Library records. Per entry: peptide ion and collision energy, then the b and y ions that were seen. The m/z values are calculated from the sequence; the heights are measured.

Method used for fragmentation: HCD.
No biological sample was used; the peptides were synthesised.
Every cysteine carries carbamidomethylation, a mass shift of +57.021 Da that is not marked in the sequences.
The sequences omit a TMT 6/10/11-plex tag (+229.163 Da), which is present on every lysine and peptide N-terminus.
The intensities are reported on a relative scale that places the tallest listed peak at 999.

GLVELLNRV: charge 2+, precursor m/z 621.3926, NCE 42
118.086 : 10 [y1]
274.187 : 62 [y2]
287.192 : 206 [b1]
372.224 : 10 [y6²⁺]
388.230 : 41 [y3]
400.276 : 288 [b2]
499.344 : 309 [b3]
501.314 : 41 [y4]
562.853 : 93 [b8²⁺]
614.398 : 185 [y5]
628.387 : 999 [b4]
741.471 : 525 [b5]
743.441 : 124 [y6]
842.509 : 93 [y7]
854.555 : 134 [b6]
955.594 : 41 [y8]
968.598 : 103 [b7]

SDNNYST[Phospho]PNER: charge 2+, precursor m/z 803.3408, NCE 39
175.119 : 330 [y1]
304.162 : 70 [y2]
317.202 : 70 [b1]
418.204 : 20 [y3]
432.229 : 320 [b2]
515.257 : 999 [y4]
546.272 : 120 [b3]
660.315 : 310 [b4]
823.378 : 260 [b5]
910.410 : 80 [b6]
1302.520 : 20 [b9]

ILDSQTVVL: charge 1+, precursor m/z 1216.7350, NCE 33
343.254 : 430 [b1]
456.338 : 310 [b2]
571.365 : 999 [b3]
658.397 : 270 [b4]
786.456 : 539 [b5]
887.504 : 819 [b6]
986.572 : 719 [b7]
1085.640 : 480 [b8]

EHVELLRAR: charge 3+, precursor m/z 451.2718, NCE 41
175.119 : 849 [y1]
201.632 : 20 [y3²⁺]
246.156 : 190 [y2]
248.639 : 250 [b2²⁺]
258.174 : 30 [y4²⁺]
298.174 : 70 [b3²⁺]
314.716 : 180 [y5²⁺]
359.213 : 699 [b1]
362.695 : 150 [b4²⁺]
379.238 : 20 [y6²⁺]
402.257 : 40 [y3]
419.237 : 30 [b5²⁺]
428.772 : 80 [y7²⁺]
496.272 : 999 [b2]
497.301 : 280 [y8²⁺]
515.341 : 50 [y4]
553.830 : 20 [b7²⁺]
589.348 : 50 [b8²⁺]
595.340 : 100 [b3]
628.425 : 50 [y5]
724.383 : 130 [b4]
757.468 : 100 [y6]
837.467 : 60 [b5]
856.536 : 60 [y7]